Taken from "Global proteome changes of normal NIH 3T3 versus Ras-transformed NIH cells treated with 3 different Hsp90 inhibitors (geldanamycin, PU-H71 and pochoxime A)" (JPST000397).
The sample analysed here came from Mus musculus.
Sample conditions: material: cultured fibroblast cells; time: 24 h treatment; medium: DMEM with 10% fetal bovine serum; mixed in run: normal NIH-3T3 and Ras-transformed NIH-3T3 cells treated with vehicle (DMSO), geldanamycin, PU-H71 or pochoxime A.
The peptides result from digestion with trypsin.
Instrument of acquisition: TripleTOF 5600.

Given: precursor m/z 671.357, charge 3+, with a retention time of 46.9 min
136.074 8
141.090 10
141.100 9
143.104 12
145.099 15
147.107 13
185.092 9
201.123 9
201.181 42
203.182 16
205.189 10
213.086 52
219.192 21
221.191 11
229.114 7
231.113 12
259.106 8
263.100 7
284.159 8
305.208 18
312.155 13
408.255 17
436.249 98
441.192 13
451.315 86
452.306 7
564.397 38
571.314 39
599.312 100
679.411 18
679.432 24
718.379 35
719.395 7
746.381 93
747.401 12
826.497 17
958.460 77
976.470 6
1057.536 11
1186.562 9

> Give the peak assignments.
- 599.312: b2
- 436.249: b1
- 746.381: b3
- 451.315: y1
- 958.460: b5
- 213.086: internal-PD
- 571.314: a2
- 564.397: y2
- 718.379: a3
- 679.432: y3
- 305.208: cleaved tag
- 826.497: y4
- 408.255: a1
- 441.192: internal-PDVE
- 312.155: internal-PDV
- 1057.536: b6
- 185.092: internal-PD-CO
- 1186.562: b7
- 136.074: immonium Y
- 263.100: internal-FD

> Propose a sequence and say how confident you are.
[iTRAQ8plex]-MYFPDVEFDIK[iTRAQ8plex], confident

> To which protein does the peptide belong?
AHNAK nucleoprotein (Ahnak, E9Q616), residues 4868 to 4878.